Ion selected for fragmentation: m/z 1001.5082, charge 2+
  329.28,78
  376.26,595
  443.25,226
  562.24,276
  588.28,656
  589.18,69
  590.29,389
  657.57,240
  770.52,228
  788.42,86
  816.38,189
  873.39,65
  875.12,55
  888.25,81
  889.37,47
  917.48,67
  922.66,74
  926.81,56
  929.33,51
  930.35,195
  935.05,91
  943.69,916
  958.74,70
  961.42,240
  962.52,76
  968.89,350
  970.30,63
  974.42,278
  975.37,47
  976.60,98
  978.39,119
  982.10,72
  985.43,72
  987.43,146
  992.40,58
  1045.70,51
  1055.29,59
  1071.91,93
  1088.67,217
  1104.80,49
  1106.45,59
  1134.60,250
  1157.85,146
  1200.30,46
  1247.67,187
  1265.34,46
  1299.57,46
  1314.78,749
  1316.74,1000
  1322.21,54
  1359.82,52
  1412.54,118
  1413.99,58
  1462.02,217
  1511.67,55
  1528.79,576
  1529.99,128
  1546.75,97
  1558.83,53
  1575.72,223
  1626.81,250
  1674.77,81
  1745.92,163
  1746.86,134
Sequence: [+229.1629]-VNFPENGFLS[+79.9663]PDK[+229.1629] (prob. 0.99)
Mods: a TMT 6/10/11-plex tag on the N-terminus, phosphorylation on S10 and a TMT 6/10/11-plex tag on K13
Chemical formula: C83[13C]8H139N18[15N]2O28P
Calculated mass: 2001.0014 Da
Backbone bonds with an ion: 11 of 12
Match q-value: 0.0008
Protein: DnaJ homolog subfamily A member 1 (DNAJA1, P31689)
Peak identities:
  329.28,78 <b1>
  376.26,595 <y1>
  443.25,226 <b2>
  562.24,276 <a3>
  588.28,656 <y3>
  589.18,69 <y3 13C>
  590.29,389 <b3>
  657.57,240 <unassigned>
  770.52,228 <y5-H3PO4>
  788.42,86 <a5>
  816.38,189 <b5>
  873.39,65 <unassigned>
  875.12,55 <unassigned>
  888.25,81 <unassigned>
  889.37,47 <unassigned>
  917.48,67 <y6-H3PO4>
  922.66,74 <unassigned>
  926.81,56 <unassigned>
  929.33,51 <unassigned>
  930.35,195 <b6>
  935.05,91 <unassigned>
  943.69,916 <unassigned>
  958.74,70 <unassigned>
  961.42,240 <unassigned>
  962.52,76 <unassigned>
  968.89,350 <unassigned>
  970.30,63 <b7-NH3>
  974.42,278 <y7-H3PO4>
  975.37,47 <y7-H3PO4 13C>
  976.60,98 <unassigned>
  978.39,119 <unassigned>
  982.10,72 <unassigned>
  985.43,72 <unassigned>
  987.43,146 <b7>
  992.40,58 <prec-H2O++>
  1045.70,51 <unassigned>
  1055.29,59 <unassigned>
  1071.91,93 <unassigned>
  1088.67,217 <y8-H3PO4>
  1104.80,49 <unassigned>
  1106.45,59 <a8>
  1134.60,250 <b8>
  1157.85,146 <unassigned>
  1200.30,46 <unassigned>
  1247.67,187 <b9>
  1265.34,46 <unassigned>
  1299.57,46 <unassigned>
  1314.78,749 <y10-H3PO4>
  1316.74,1000 <b10-H3PO4>
  1322.21,54 <unassigned>
  1359.82,52 <unassigned>
  1412.54,118 <y10>
  1413.99,58 <unassigned>
  1462.02,217 <unassigned>
  1511.67,55 <b11>
  1528.79,576 <b12-H3PO4>
  1529.99,128 <b12-H3PO4 13C>
  1546.75,97 <unassigned>
  1558.83,53 <unassigned>
  1575.72,223 <y12-H3PO4>
  1626.81,250 <b12>
  1674.77,81 <unassigned>
  1745.92,163 <unassigned>
  1746.86,134 <unassigned>

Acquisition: Sample: Homo sapiens. Sample conditions: strain: HEK293T; material: cells; extract: phosphopeptide enrichment (Fe-NTA); fraction: 6. Proteolytic enzyme: trypsin. The measurements used Orbitrap Fusion Lumos as the mass spectrometer and CID for fragmentation. The fragment scans are low resolution (about ±0.5 m/z).